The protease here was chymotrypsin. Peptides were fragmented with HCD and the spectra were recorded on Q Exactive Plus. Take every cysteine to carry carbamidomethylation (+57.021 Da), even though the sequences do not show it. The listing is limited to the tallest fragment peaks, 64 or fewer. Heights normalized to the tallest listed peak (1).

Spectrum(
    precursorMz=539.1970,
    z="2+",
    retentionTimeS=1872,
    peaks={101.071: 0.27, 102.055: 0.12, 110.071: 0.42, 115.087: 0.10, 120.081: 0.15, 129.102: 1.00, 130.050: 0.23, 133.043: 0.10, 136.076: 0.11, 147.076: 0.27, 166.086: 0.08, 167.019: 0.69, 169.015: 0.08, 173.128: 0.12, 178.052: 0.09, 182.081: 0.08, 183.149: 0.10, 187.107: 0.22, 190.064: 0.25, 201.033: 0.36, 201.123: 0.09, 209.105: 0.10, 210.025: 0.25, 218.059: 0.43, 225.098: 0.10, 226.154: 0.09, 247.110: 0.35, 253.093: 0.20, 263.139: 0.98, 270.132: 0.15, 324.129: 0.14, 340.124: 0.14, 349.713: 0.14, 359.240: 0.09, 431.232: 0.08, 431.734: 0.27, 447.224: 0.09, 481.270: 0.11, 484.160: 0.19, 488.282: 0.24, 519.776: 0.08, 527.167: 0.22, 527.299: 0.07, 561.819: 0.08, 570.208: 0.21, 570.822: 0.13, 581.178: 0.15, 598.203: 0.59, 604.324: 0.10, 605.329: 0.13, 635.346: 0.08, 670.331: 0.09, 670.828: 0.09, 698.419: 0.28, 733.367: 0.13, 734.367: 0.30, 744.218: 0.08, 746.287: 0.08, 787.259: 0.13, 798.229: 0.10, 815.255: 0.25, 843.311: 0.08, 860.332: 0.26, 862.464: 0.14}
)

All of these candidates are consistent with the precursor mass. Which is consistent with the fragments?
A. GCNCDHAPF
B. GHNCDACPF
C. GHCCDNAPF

Option A. b and y ions matched: 7 for A, 3 for B and 4 for C.

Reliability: secure
Annotated peaks:
imm. H	110.07
imm. F	120.08
imm. C(cam)	133.04
y1	166.09
a2	190.06
b2	218.06
y2	263.14
internal DHA	324.13
internal CDHA	484.16
internal NCDH	527.17
b6	744.22
y6	746.29
a7	787.26
b7-NH3	798.23
b7	815.26
y7-NH3	843.31
y7	860.33